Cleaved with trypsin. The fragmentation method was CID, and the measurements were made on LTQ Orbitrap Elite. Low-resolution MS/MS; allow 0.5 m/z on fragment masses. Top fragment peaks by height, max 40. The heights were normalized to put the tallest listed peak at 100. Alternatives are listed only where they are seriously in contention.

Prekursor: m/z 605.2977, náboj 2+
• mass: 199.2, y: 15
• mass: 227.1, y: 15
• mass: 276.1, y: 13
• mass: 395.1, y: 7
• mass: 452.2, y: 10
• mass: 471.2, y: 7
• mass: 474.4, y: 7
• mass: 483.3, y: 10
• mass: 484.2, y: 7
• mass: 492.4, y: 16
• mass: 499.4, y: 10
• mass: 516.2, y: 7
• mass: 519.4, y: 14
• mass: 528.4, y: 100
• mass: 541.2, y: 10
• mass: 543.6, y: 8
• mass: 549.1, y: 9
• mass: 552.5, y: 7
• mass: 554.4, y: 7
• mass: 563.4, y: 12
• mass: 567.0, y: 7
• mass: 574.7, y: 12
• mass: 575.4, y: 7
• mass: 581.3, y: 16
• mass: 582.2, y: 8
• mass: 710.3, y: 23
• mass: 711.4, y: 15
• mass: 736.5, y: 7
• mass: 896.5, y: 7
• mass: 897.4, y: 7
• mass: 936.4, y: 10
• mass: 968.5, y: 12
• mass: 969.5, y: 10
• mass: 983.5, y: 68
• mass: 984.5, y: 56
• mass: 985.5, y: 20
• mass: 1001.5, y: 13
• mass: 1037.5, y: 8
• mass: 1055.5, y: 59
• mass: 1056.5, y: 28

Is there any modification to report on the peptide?
The answer is no.

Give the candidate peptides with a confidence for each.
LISWEEGGYR (99%)

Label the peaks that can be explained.
a_2+ at 199.2, b_2+ at 227.1, y_3+ at 395.1, y_4+ at 452.2, b_4-NH3+ or y_8-H2O++ at 483.3, y_8++ at 492.4, y_5+ at 581.3, y_5+ iso1 at 582.2, y_6+ at 710.3, y_7+ at 896.5, y_8+ at 983.5